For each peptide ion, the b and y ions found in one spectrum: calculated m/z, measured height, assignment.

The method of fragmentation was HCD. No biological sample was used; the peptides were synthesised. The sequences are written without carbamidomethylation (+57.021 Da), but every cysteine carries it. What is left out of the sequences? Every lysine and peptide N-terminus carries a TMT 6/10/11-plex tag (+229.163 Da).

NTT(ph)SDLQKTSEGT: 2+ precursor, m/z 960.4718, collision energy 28
344.213; 43 <b1>
445.261; 33 <b2>
626.275; 19 <b3>
713.871; 56 <b8^2>
764.395; 16 <b9^2>
828.334; 65 <b5>
851.467; 28 <y6>
872.432; 100 <b11^2>
900.943; 37 <b12^2>
941.418; 32 <b6>
979.526; 21 <y7>
1069.476; 22 <b7>
1092.610; 80 <y8>
1207.637; 15 <y9>
1294.669; 100 <y10>

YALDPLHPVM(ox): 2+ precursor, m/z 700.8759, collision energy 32
166.053; 18 <y1>
265.122; 9 <y2>
362.174; 74 <y3>
393.234; 6 <b1>
464.271; 9 <b2>
499.233; 7 <y4>
520.292; 25 <b7^2>
568.819; 6 <b8^2>
577.355; 10 <b3>
618.353; 9 <b9^2>
692.382; 100 <b4>
709.370; 11 <y6>
789.434; 8 <b5>
902.518; 46 <b6>
1039.577; 23 <b7>

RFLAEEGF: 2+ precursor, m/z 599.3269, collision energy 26
166.086; 19 <y1>
223.108; 20 <y2>
359.234; 7 <b4^2>
386.271; 9 <b1>
423.755; 35 <b5^2>
488.277; 100 <b6^2>
516.787; 52 <b7^2>
646.424; 7 <b3>
717.461; 9 <b4>
846.503; 20 <b5>
975.546; 23 <b6>
1032.568; 14 <b7>

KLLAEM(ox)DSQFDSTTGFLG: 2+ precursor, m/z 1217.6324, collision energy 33
189.123; 9 <y2>
336.192; 2 <y3>
494.261; 3 <y5>
587.428; 25 <b1>
700.512; 18 <b2>
745.918; 45 <b9^2>
813.596; 31 <b3>
819.452; 26 <b10^2>
876.966; 100 <b11^2>
884.633; 22 <b4>
920.482; 34 <b12^2>
971.006; 16 <b13^2>
1013.676; 28 <b5>
1021.529; 5 <b14^2>
1050.040; 33 <b15^2>
1123.574; 15 <b16^2>
1160.711; 4 <b6>
1180.116; 9 <b17^2>
1275.738; 15 <b7>
1490.829; 8 <b9>

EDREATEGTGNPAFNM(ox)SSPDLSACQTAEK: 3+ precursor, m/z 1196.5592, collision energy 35
359.213; 17 <b1>
376.276; 58 <y1>
474.240; 40 <b2>
505.318; 45 <y2>
530.759; 16 <b7^2>
576.355; 59 <y3>
638.304; 8 <b10^2>
677.403; 67 <y4>
695.326; 100 <b11^2>
724.866; 23 <y11^2>
743.852; 34 <b12^2>
759.383; 10 <b4>
779.371; 73 <b13^2>
805.462; 40 <y5>
830.421; 12 <b5>
852.905; 25 <b14^2>
909.926; 60 <b15^2>
965.492; 77 <y6>
983.444; 10 <b16^2>
1036.529; 65 <y7>
1060.511; 39 <b7>
1070.476; 11 <b18^2>
1117.532; 9 <b8>
1123.562; 82 <y8>
1176.516; 16 <b20^2>
1218.580; 10 <b9>
1236.646; 53 <y9>
1351.672; 15 <y10>
1389.644; 79 <b11>
1448.725; 73 <y11>
1535.757; 11 <y12>

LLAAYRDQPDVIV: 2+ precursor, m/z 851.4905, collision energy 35
231.170; 5 <y2>
343.254; 21 <b1>
456.338; 11 <b2>
459.292; 2 <b6^2>
516.806; 15 <b7^2>
527.375; 8 <b3>
542.318; 2 <y5>
580.835; 7 <b8^2>
598.413; 9 <b4>
686.875; 100 <b10^2>
736.409; 27 <b11^2>
761.476; 5 <b5>
792.951; 17 <b12^2>
1032.604; 3 <b7>
1104.568; 2 <y9>
1160.662; 1 <b8>
1175.605; 4 <y10>
1246.643; 7 <y11>
1359.727; 10 <y12>
1372.742; 5 <b10>
1471.811; 1 <b11>